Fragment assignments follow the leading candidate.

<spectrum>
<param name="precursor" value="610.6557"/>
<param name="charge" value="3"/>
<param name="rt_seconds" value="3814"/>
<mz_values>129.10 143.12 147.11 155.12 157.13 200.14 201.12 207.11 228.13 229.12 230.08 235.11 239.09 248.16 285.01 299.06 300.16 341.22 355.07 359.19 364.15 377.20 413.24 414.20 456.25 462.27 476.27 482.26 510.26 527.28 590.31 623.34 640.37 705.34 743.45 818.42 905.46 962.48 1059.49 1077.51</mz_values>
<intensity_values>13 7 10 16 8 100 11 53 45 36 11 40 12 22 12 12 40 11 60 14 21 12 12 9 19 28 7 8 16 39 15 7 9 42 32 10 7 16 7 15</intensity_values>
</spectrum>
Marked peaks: 147.11 (y1), 248.16 (y2), 377.20 (y3), 476.27 (y4), 590.31 (y5), 705.34 (y6), 818.42 (y7), 905.46 (y8), 962.48 (y9), 1077.51 (y10), 228.13 (b2), 341.22 (b3), 456.25 (b4), 527.28 (b5), 640.37 (b6), 129.10 (y1-H2O), 359.19 (y3-H2O), 1059.49 (y10-H2O), 200.14 (a2), 201.12 (int(SI)), 229.12 (int(ID)), 230.08 (int(DN)), 300.16 (int(IDA)), 413.24 (int(IIDA))
Candidates:
1. [+57.0215]-GIIDAILDGSIDNVETK [moderate, 70%]
Neutral mass: 1828.945 Da

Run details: The sample is from Aliivibrio salmonicida LFI1238. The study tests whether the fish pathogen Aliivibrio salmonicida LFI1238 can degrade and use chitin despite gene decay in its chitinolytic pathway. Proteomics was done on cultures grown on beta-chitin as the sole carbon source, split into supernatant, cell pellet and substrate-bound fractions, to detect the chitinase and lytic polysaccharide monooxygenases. The enzyme used for digestion was trypsin. Fragmentation: HCD; instrument: Q Exactive.